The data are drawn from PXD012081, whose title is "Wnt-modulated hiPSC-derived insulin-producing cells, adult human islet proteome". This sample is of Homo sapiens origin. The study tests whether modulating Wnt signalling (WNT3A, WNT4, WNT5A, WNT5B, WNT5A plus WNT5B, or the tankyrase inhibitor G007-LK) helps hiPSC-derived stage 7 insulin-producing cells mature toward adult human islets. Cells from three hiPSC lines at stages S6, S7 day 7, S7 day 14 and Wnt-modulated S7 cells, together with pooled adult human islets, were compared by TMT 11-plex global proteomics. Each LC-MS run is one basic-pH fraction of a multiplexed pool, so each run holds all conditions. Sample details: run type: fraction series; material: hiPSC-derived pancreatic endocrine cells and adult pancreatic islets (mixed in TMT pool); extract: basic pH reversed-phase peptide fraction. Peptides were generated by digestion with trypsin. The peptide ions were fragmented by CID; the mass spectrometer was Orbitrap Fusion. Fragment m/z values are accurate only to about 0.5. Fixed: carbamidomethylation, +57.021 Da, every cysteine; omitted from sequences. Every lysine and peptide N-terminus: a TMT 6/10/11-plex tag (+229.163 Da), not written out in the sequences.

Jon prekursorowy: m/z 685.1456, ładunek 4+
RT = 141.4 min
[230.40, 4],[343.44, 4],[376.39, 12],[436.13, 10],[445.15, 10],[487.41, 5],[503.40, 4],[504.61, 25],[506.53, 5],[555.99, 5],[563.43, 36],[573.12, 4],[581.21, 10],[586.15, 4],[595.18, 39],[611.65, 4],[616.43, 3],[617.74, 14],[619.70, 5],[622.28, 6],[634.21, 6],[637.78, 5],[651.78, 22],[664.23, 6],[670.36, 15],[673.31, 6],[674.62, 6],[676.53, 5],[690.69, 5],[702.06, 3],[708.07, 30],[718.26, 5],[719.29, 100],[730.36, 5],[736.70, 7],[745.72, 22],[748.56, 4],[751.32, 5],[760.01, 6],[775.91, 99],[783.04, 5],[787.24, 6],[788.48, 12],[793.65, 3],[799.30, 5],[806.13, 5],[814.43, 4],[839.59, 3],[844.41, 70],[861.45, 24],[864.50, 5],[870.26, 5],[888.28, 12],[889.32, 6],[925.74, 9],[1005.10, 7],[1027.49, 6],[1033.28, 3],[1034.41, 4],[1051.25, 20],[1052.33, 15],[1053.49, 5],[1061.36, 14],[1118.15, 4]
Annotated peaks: 376.39 (y1) | 504.61 (y2) | 690.69 (y10^2) | 719.29 (y11^2) | 775.91 (y12^2) | 844.41 (y13^2) | 563.43 (y13^3) | 925.74 (y14^2) | 1033.28 (y16^2) | 343.44 (b1) | 503.40 (b2) | 616.43 (b3) | 445.15 (b6^2) | 651.78 (b9^2) | 736.70 (b11^2) | 670.36 (b16^3) | 1061.36 (b17^2) | 708.07 (b17^3) | 745.72 (b18^3) | 788.48 (b19^3) | 487.41 (y2-NH3) | 617.74 (y14^3 or y3)
Rank 1: ICLGNTYHLGLRPGPELIQK (confidence 0.99)
Modified residues: only the fixed ones
Formula: C118[13C]8H207N31[15N]2O32S
Precursor mass error: +0.7 ppm
Bond coverage: 14 of 19
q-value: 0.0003
Protein: Queuine tRNA-ribosyltransferase catalytic subunit 1 (QTRT1, Q9BXR0)
Organism: Homo sapiens
Residues whose order the peaks leave open: N5-T6, R12-E16